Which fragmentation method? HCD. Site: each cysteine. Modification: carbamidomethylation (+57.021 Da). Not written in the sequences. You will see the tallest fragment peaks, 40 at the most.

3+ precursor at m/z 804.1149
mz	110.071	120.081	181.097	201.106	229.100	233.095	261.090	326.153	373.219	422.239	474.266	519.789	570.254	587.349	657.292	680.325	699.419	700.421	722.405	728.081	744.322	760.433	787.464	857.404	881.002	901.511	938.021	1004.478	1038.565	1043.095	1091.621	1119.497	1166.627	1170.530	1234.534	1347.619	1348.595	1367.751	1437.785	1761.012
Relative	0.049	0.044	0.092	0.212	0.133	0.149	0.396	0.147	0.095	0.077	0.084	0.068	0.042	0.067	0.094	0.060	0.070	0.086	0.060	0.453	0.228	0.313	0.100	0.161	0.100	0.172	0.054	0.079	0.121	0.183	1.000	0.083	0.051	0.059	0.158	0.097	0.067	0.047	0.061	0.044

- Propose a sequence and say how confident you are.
  1. MPPPINPILASLQHNSILTPTR, probability 99%

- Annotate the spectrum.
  [(110.071, "immonium H"), (201.106, "a2"), (229.100, "b2"), (326.153, "b3"), (373.219, "y3"), (422.239, "int PPIN"), (474.266, "y4"), (519.789, "y9++"), (587.349, "y5"), (728.081, "y20+++"), (760.433, "y21+++"), (787.464, "y7"), (881.002, "y16++"), (901.511, "y8"), (938.021, "y17++"), (1038.565, "y9"), (1043.095, "y19++"), (1091.621, "y20++"), (1166.627, "y10"), (1437.785, "y13"), (1761.012, "y16")]
Probably co-isolated: MEIDDFLSSFM(+15.99)EK, charge 2, m/z 804.35; its peaks: b2 261.090, y4 570.254, y5 657.292, y6 744.322, y7 857.404, y8 1004.478, y9 1119.497, y10 1234.534, y11 1347.619